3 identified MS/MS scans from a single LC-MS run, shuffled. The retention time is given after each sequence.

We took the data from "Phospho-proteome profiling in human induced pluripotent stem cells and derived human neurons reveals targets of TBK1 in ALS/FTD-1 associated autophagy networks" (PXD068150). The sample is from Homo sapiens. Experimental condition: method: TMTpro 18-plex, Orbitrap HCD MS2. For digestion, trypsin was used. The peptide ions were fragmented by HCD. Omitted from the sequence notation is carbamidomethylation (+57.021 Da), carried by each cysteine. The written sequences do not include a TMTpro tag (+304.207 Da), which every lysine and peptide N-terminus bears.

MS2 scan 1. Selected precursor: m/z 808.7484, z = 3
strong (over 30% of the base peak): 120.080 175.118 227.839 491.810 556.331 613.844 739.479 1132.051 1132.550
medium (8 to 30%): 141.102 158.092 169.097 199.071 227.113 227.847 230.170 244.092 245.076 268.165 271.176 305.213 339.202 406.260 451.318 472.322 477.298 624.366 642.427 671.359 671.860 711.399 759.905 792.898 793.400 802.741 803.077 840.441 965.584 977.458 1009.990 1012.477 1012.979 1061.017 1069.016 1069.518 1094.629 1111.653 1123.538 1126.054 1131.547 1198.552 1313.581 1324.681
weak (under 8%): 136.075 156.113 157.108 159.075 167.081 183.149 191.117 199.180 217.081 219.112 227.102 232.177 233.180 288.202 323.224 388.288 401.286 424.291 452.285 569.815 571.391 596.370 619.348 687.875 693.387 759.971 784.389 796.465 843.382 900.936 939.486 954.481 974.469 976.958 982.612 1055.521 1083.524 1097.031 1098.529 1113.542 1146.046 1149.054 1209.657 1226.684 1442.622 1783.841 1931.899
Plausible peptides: {"TAFSENEDDESRPAVALIR": "99%"}
Identified fragments: 120.080: imm(F); 141.102: internal PA-CO; 157.108: y1-H2O; 158.092: y1-NH3; 169.097: internal PA; 175.118: y1; 191.117: internal AF-CO; 199.071: internal SE-H2O; 217.081: internal SE; 219.112: internal AF; 244.092: internal EN; 245.076: internal ED; 268.165: internal PAV; 271.176: y2-NH3; 288.202: y2; 305.213: cleaved tag; 339.202: internal PAVA; 401.286: y3; 406.260: b1; 452.285: internal PAVAL; 472.322: y4; 477.298: b2; 491.810: y9 2+; 556.331: y10 2+; 571.391: y5; 596.370: a3; 613.844: y11 2+; 624.366: b3; 642.427: y6; 671.359: y12 2+; 671.860: y12 2+ iso1; 693.387: b4-H2O; 711.399: b4; 739.479: y7; 784.389: y14-NH3 2+; 792.898: y14 2+; 793.400: y14 2+ iso1; 802.741: precursor-H2O 3+; 803.077: precursor-NH3 3+; 840.441: b5; 843.382: b12 2+; 900.936: y16 2+; 954.481: b6; 965.584: y9-NH3; 974.469: y17 2+; 976.958: b15 2+; 977.458: b15 2+ iso1; 982.612: y9; 1009.990: y18 2+; 1012.477: b16 2+; 1012.979: b16 2+ iso1; 1069.016: b17 2+; 1069.518: b17 2+ iso1; 1083.524: b7; 1094.629: y10-NH3; 1111.653: y10; 1198.552: b8; 1209.657: y11-NH3; 1226.684: y11; 1313.581: b9; 1324.681: y12-NH3; 1442.622: b10; 1783.841: y16-NH3
Recorded at 137.0 min

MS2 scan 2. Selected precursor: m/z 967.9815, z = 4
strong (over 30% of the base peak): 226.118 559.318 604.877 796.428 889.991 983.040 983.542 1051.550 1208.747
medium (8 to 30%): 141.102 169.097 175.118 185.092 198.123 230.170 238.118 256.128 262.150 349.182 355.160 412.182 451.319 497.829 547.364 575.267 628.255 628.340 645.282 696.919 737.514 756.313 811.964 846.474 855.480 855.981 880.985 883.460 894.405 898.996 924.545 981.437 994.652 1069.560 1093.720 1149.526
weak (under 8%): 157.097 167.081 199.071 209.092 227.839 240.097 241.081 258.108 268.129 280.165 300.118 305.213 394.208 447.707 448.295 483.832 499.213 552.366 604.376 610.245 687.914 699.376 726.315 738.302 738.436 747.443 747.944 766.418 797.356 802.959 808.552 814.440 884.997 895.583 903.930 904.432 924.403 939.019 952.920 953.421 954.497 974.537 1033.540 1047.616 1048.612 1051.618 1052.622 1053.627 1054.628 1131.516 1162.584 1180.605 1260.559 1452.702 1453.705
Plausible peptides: {"KASVVDPSTESSPAPQEGSEQPASPAS(ph)PLSSR": "99%"}
Identified fragments: 141.102: internal PA-CO; 157.097: internal PS-CO; 167.081: internal PS-H2O; 169.097: internal PA; 175.118: y1; 185.092: internal PS; 198.123: internal PQ-CO; 226.118: internal PQ; 238.118: internal SPA-H2O; 240.097: internal QE-H2O; 256.128: internal SPA; 258.108: internal QE; 262.150: y2; 280.165: y5 2+; 300.118: internal DPS; 305.213: cleaved tag; 349.182: y3; 355.160: internal PQE; 394.208: internal PAPQ; 412.182: internal PQEG; 447.707: y8 2+; 448.295: b3 2+; 497.829: b4 2+; 499.213: internal PQEGS; 547.364: b5 2+; 559.318: y5; 575.267: y11 2+; 604.877: b6 2+; 628.255: internal PQEGSE; 628.340: y6-H3PO4; 687.914: b8-H2O 2+; 696.919: b8 2+; 699.376: y7-H3PO4; 726.315: y6; 737.514: b1; 738.436: b9-H2O 2+; 747.443: b9 2+; 747.944: b9 2+ iso1; 796.428: y8-H3PO4; 797.356: y7; 802.959: b10-H2O 2+; 808.552: b2; 811.964: b10 2+; 846.474: b11-H2O 2+; 855.480: b11 2+; 855.981: b11 2+ iso1; 883.460: y9-H3PO4; 889.991: b12-H2O 2+; 894.405: y8; 895.583: b3; 898.996: b12 2+; 903.930: y18-H3PO4 2+; 904.432: y18-H3PO4 2+ iso1; 952.920: y18 2+; 953.421: y18 2+ iso1; 954.497: y10-H3PO4; 981.437: y9; 983.040: b14 2+; 983.542: b14 2+ iso1; 994.652: b4; 1051.550: y11-H3PO4; 1093.720: b5; 1131.516: y11-H2O; 1149.526: y11; 1208.747: b6; 1260.559: y12-NH3; 1452.702: y15-H3PO4; 1453.705: y15-H3PO4 iso1
Recorded at 136.7 min

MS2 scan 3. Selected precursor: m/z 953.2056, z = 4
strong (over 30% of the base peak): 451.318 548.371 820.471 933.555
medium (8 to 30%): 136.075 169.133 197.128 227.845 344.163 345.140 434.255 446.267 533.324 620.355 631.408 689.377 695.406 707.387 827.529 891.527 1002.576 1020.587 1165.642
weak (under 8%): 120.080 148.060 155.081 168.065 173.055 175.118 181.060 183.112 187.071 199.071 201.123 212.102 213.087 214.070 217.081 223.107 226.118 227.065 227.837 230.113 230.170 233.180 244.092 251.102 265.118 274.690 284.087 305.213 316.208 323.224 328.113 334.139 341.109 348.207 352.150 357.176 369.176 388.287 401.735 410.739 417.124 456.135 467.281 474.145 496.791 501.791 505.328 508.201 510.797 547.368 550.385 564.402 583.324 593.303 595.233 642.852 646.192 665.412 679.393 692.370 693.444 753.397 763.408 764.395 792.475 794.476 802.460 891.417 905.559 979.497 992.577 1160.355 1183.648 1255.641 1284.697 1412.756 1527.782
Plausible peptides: {"EVSSLLSYTQDLTGDGDGEDGDGSDTPVM(ox)PK": "99%"}
Identified fragments: 136.075: imm(Y); 169.133: internal PV-CO; 173.055: internal GD; 183.112: internal SL-H2O; 187.071: internal GE; 197.128: internal PV; 199.071: internal DT-H2O; 201.123: internal SL; 212.102: internal TQ-H2O; 217.081: internal DT; 223.107: internal SY-CO; 230.113: internal TQ; 244.092: internal QD; 251.102: internal SY; 265.118: internal YT; 274.690: y2 2+; 305.213: cleaved tag; 316.208: y3-CH4SO 2+; 334.139: internal SYT-H2O; 344.163: internal PVM(ox); 345.140: internal TQD; 348.207: y3 2+; 352.150: internal SYT; 357.176: internal QDL; 417.124: internal DGED; 434.255: b1; 446.267: y5 2+; 451.318: y1; 496.791: y6 2+; 505.328: a2; 508.201: internal YTQD; 533.324: b2; 548.371: y2; 620.355: b3; 631.408: y3-CH4SO; 679.393: a4; 689.377: b4-H2O; 695.406: y3; 707.387: b4; 792.475: a5; 794.476: y4; 802.460: b5-H2O; 820.471: b5; 827.529: y5-CH4SO; 891.527: y5; 905.559: a6; 933.555: b6; 992.577: y6; 1002.576: b7-H2O; 1020.587: b7; 1165.642: b8-H2O; 1183.648: b8; 1284.697: b9; 1412.756: b10; 1527.782: b11
Recorded at 201.1 min